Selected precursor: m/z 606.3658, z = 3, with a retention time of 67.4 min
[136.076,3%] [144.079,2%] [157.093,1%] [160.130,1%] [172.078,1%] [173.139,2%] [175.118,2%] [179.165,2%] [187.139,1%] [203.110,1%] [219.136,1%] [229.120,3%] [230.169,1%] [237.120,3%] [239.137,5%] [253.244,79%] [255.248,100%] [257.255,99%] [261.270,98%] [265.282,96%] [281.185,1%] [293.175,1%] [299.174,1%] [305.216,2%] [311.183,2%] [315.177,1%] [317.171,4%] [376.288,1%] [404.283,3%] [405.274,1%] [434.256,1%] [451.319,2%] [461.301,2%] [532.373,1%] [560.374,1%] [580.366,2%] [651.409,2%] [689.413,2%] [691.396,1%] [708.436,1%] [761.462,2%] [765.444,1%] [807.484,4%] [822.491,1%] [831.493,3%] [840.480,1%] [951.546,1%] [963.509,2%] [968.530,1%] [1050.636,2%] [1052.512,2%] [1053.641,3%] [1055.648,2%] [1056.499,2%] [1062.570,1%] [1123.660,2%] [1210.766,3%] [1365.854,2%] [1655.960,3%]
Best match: [+304.2071]-EK[+304.2071]EELEK[+304.2071] [low]; alternatively [+304.2071]-EK[+304.2071]EEIEK[+304.2071] [low]
The I/L forms fit the peaks equally well.
Measured neutral mass: 1816.076 Da
Peaks accounted for, assuming the first: [(305.216, "whole tag"), (434.256, "b1"), (451.319, "y1"), (580.366, "y2"), (822.491, "y4"), (951.546, "y5")]

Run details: The biological source of the sample is Cricetulus griseus. The sample: run type: fraction series; strain: CHO-K1 GS; material: cells; extract: tryptic peptides, high pH reversed-phase fraction; fraction: fraction 2. The protease here was trypsin. Instrument used: timsTOF Pro.